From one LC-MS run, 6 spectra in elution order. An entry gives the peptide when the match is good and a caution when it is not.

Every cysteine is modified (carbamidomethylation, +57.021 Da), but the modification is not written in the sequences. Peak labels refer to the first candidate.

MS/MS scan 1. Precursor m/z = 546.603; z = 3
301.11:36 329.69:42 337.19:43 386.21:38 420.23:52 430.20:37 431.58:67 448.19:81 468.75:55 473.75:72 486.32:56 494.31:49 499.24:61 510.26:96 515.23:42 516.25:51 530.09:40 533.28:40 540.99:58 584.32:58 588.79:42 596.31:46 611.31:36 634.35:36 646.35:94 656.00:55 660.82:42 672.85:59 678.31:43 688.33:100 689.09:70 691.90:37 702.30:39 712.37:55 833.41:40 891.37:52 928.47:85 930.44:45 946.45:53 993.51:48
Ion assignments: 533.28: y5; 646.35: y6 +L; 946.45: y9 +NGE; 611.31: y11^2 +KF; 386.21: y4-H2O; 688.33: y13-H2O^2
Likeliest peptide: MLGDKFNGELEASAR
Certainty: highly likely, 90%
Mods: none
Calculated monoisotopic mass: 1636.7879 Da

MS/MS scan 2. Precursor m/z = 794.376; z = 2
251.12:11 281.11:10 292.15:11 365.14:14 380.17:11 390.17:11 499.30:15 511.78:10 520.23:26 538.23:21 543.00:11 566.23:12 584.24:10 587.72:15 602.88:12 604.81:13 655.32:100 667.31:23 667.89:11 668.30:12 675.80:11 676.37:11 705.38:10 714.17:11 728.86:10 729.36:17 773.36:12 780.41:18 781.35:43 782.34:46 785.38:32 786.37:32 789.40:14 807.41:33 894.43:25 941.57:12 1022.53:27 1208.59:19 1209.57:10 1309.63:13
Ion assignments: 520.23: y4; 667.31: y5 +F; 781.35: y6 +N; 894.43: y7 +I; 1022.53: y8 +K; 1208.59: y10 +GE; 1309.63: y11 +T; 655.32: y11^2; 728.86: y12^2 +F; 380.17: b3 +MFT; 566.23: b5 +GE; 807.41: b7 +KI; 789.40: b7-H2O; 251.12: a2; 538.23: a5; 785.38: p-H2O^2; 729.36: y12^2 isotope
Likeliest peptide: MFTGEKINFTEDR
Certainty: almost certain, 99%
Mods: none
Calculated monoisotopic mass: 1586.7399 Da

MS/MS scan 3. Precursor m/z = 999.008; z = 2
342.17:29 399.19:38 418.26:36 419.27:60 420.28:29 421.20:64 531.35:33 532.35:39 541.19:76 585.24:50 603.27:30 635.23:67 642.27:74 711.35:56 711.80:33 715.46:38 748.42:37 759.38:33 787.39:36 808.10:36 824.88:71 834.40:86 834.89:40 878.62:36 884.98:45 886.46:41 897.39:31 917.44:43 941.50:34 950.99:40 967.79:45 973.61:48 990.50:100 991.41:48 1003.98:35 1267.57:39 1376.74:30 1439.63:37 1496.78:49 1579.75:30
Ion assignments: 418.26: y4; 531.35: y5 +L; 715.46: y7 +AL; 748.42: y14^2; 941.50: y18^2; 603.27: b6; 1579.75: b15; 1376.74: y13-H2O; 585.24: b6-H2O; 824.88: b16-H2O^2; 917.44: b18-NH3^2; 990.50: p-NH3^2
Likeliest peptide: DIASDTSGDYEKALLSLAK
Certainty: highly likely, 90%
Mods: none
Calculated monoisotopic mass: 1996.0001 Da

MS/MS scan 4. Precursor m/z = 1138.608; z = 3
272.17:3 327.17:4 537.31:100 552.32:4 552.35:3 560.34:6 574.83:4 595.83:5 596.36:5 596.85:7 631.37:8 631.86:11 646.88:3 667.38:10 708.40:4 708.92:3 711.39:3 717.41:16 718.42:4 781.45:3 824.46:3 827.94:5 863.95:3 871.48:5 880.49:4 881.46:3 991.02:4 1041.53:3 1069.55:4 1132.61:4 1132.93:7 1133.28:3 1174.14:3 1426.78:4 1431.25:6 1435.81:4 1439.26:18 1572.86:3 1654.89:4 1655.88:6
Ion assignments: 272.17: y2 +PR; 537.31: y5 +PPA; 1069.55: y10; 1654.89: y15; 827.94: y15^2; 991.02: y19^2; 1041.53: y20^2 +T; 552.35: b6; 781.45: b9 +SAA; 560.34: b13^2; 631.37: b15^2 +AA; 717.41: b17^2 +AT; 880.49: b21^2; 1439.26: b31^2; 881.46: y8-NH3; 708.40: b17-H2O^2; 871.48: b21-H2O^2; 1132.61: p-H2O^3; 1132.93: p-NH3^3; 327.17: internal SAAP; 1655.88: y15 isotope
Likeliest peptide: KPAAALSAAPVAAAAATPASAPLLDFGNDFVPPAPR
Certainty: highly likely, 90%
Mods: none
Calculated monoisotopic mass: 3412.8143 Da

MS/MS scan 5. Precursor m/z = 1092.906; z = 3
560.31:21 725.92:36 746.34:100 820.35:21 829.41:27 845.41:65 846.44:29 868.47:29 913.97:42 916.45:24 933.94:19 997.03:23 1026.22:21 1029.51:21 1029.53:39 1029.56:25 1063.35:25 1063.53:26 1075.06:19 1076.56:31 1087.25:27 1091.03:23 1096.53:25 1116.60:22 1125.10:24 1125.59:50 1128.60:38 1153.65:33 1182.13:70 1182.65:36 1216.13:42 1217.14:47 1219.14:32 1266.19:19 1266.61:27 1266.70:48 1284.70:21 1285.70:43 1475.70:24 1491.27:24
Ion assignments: 746.34: y7; 845.41: y8 +V; 916.45: y9 +A; 1029.53: y10 +I; 1128.60: y11 +V; 1284.70: y13 +GV; 913.97: y19^2; 1216.13: y25^2; 846.44: b7; 1153.65: b10 +PPL; 725.92: b13^2 +PVT; 868.47: b16^2 +PGM; 997.03: b19^2 +EGA; 1075.06: b21^2 +GV; 1266.19: b25^2; 1266.70: y13-H2O; 829.41: b7-NH3; 1285.70: b26-H2O^2; 1087.25: p-NH3^3
Likeliest peptide: QGLYDRLPPLPVTPGMEGAGVVIAVGEGVNDR
Certainty: highly likely, 90%
Mods: none
Calculated monoisotopic mass: 3275.6972 Da

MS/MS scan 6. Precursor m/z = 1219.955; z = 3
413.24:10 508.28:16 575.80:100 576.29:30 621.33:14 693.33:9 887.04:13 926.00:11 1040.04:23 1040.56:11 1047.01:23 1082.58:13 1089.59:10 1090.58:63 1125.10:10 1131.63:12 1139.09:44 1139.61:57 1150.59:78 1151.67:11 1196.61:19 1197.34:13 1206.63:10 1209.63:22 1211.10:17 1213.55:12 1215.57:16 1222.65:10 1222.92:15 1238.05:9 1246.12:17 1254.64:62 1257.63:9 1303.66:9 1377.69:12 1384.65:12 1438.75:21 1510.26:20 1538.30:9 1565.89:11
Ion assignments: 621.33: y5; 1150.59: y10; 575.80: y10^2; 1047.01: y19^2; 1082.58: b10; 1196.61: b11 +N; 1565.89: b15; 1040.04: b20^2; 1089.59: b21^2 +V; 1139.09: b22^2 +V; 1254.64: b24^2 +CA; 1246.12: b24-NH3^2; 1510.26: b29-H2O^2
Likeliest peptide: NNLGELINTLNAAKVPADTEVVCAPPTAYIDFAR
Certainty: about even, 60%

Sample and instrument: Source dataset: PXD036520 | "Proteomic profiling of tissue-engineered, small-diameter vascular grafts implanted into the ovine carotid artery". The sample was prepared from Ovis aries. The digestion used trypsin. Recorded on timsTOF Pro.